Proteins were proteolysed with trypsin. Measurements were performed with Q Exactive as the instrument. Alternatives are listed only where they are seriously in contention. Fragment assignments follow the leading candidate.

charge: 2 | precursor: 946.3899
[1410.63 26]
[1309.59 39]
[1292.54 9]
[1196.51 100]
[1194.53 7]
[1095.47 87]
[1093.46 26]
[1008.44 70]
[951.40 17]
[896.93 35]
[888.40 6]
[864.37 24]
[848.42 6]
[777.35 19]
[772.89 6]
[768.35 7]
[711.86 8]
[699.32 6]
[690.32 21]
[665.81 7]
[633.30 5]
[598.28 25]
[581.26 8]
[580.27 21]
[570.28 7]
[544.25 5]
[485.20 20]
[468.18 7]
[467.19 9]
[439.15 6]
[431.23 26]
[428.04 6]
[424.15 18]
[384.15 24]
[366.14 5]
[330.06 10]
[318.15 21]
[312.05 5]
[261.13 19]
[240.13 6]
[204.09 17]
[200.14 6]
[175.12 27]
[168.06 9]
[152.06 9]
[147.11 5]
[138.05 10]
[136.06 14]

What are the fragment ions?
- y1+ +R, 175.12
- y3+ +QQ, 431.23
- y5+ +SD, 633.30
- y6+ +G, 690.32
- y7+ +S, 777.35
- y8+ +S, 864.37
- y9+ +S, 951.40
- y10+ +G, 1008.44
- y11+ +S, 1095.47
- y12+ +T, 1196.51
- y13+ +L, 1309.59
- y14+ +T, 1410.63
- b4-H3PO4+, 384.15
- b5-H3PO4+, 485.20
- b6-H3PO4+, 598.28
- b7-H3PO4+, 699.32

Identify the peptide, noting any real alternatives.
AS(+79.97)NETLTSGSSSGSDQQR, probability 99%

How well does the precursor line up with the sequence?
Calculation gives m/z 946.3869, hence an error of +3.2 ppm.